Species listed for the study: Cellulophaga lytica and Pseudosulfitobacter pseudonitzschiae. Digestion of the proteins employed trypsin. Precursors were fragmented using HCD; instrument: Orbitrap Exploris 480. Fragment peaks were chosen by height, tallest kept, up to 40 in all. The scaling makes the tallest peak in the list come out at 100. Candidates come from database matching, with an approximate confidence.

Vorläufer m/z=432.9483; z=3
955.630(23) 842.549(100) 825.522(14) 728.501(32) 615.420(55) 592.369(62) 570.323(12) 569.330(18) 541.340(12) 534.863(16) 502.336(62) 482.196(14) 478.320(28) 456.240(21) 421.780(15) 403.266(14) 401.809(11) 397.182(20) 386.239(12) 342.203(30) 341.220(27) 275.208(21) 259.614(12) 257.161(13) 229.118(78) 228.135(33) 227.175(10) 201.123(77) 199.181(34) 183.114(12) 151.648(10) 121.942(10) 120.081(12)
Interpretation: IDLINLLVQKK (99%)
Modifications: none
Molecular formula: C60H109N15O16
Theoretical neutral mass: 1295.8177 Da
Error: +4.2 ppm
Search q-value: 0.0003
Protein: Glyceraldehyde-3-phosphate dehydrogenase, type I (Celly_0589, F0RAN1)
Species: Cellulophaga lytica
Specificity: one end was not made by the enzyme
Order taken from the database: none
Annotation:
- 199.181: LI-CO internal
- 201.123: a2
- 227.175: LI internal
- 228.135: IN internal
- 229.118: b2
- 257.161: QK internal
- 275.208: y2
- 341.220: LIN internal
- 342.203: b3
- 386.239: y3-NH3
- 403.266: y3
- 421.780: y7++
- 478.320: y8++
- 502.336: y4
- 534.863: y9++
- 569.330: b5
- 592.369: y10++
- 615.420: y5
- 728.501: y6
- 825.522: y7-NH3
- 842.549: y7
- 955.630: y8